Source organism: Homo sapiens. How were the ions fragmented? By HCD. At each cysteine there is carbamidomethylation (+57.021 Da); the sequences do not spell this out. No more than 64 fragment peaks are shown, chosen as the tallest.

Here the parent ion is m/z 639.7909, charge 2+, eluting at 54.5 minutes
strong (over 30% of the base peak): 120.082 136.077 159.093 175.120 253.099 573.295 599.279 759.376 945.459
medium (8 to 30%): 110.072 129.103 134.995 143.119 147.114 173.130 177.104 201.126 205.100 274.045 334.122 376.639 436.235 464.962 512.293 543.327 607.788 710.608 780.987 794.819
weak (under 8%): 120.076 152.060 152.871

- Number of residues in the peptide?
  It has 8 residues.

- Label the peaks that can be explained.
  y1+ (175.120), y3+ (436.235), y4+ (573.295), y5+ (759.376), y6+ (945.459), b2+ (334.122), prec-CH4SO++ (607.788), Imm-H (110.072), Imm-F (120.082), Imm-W (159.093)

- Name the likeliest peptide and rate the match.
  WM(+15.99)WWHNFR
P(correct): 99%

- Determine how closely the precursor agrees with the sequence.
  With a calculated m/z of 639.7849, the error comes to +9.4 ppm.

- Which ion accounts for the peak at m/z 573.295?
  That peak, m/z 573.295, is y4+: the last 4 residues (HNFR), charge 1+.

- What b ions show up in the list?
  b2.

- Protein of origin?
  Protein arginine N-methyltransferase 5 (PRMT5, O14744), residues 186 to 193.